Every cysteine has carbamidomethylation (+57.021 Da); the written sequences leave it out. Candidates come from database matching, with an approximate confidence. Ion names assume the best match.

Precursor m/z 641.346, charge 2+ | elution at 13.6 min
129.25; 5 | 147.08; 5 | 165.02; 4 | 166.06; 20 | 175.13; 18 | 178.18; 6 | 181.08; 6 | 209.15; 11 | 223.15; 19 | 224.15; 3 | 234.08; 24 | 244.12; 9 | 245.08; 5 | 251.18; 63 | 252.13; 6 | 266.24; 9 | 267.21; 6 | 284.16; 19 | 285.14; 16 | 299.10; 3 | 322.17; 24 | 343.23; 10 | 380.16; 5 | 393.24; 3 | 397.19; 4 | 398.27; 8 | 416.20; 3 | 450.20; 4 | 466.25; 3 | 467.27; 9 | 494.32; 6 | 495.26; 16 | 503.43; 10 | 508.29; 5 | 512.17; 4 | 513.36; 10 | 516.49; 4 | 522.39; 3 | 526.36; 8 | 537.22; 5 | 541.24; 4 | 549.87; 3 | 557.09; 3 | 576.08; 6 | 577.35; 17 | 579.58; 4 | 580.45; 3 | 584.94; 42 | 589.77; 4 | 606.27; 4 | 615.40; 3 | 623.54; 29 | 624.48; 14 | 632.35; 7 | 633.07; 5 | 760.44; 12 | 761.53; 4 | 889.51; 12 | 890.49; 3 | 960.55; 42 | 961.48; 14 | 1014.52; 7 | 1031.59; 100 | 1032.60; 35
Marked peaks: 175.13 is y1 +R; 416.20 is y3 +LK; 503.43 is y4 +S; 760.44 is y6 +QE; 889.51 is y7 +E; 960.55 is y8 +A; 1031.59 is y9 +A; 516.49 is y9 2+; 584.94 is y10 2+ +H; 251.18 is b2 +LH; 322.17 is b3 +A; 393.24 is b4 +A; 522.39 is b5 +E; 398.27 is y3-H2O; 615.40 is y5-NH3; 1014.52 is y9-NH3; 223.15 is a2; 494.32 is a5; 890.49 is y7 isotope; 1032.60 is y9 isotope
Best candidate: LHAAEQESLKR 0.99
Modified residues: none; Molecular formula: C54H92N18O18; Intensity explained: 53%; Backbone bonds with an ion: 8 of 10; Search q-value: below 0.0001; Neutral mass: 1280.677 Da

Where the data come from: This one is from Homo sapiens. Conditions of this sample: run type: fraction series; strain: HCCLM3; material: cultured cells; health: hepatocellular carcinoma; medium: DMEM with 10% fetal bovine serum; extract: whole-cell lysate tryptic peptides, high-pH reversed-phase fractionated; fraction: 2. The sample was digested using trypsin. MS/MS on Q Exactive HF, fragmentation by HCD. Fragment m/z values are accurate only to about 0.5.